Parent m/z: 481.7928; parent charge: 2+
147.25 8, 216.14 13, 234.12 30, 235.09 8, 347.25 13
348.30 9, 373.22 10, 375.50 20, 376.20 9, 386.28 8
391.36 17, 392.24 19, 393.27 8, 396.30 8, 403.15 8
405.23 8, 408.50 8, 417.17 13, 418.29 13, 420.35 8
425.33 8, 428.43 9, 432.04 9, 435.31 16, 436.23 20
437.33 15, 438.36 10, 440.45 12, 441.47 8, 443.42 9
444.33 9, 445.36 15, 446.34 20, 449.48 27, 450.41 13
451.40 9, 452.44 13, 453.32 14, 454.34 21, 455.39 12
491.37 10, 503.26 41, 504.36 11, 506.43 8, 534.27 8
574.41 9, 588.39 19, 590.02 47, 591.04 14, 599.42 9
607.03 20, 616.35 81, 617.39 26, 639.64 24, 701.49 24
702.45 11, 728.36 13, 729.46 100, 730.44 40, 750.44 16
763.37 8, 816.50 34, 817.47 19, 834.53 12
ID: RFAQLLSK (98%)
Chemical formula: C44H75N13O11
Theoretical neutral mass: 961.5709 Da
Precursor error: +0.2 ppm
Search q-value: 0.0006
Protein: Lanosterol 14-alpha-demethylase (TCDM_00707, V5C1C6)
Protein positions: 196-203
Taxon: Trypanosoma cruzi
Observed mass: 961.571 Da
Order not fixed by the main ion series: R1-A3
Labelled peaks: 147.25 is y1; 234.12 is y2; 588.39 is y5; 503.26 is b4; 616.35 is b5; 729.46 is b6; 816.50 is b7; 216.14 is y2-H2O; 347.25 is y3 or a3; 504.36 is b4 isotope; 617.39 is b5 isotope; 730.44 is b6 isotope; 817.47 is b7 isotope

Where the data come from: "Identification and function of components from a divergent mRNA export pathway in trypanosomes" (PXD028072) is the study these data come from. Material from Trypanosoma cruzi Dm28c was analysed. Sample conditions: strain: Dm28c; genotype: wild type. Peptides were generated by digestion with trypsin. Tandem mass spectra were obtained on LTQ Orbitrap XL ETD. Expect fragment mass errors of up to 0.5 m/z.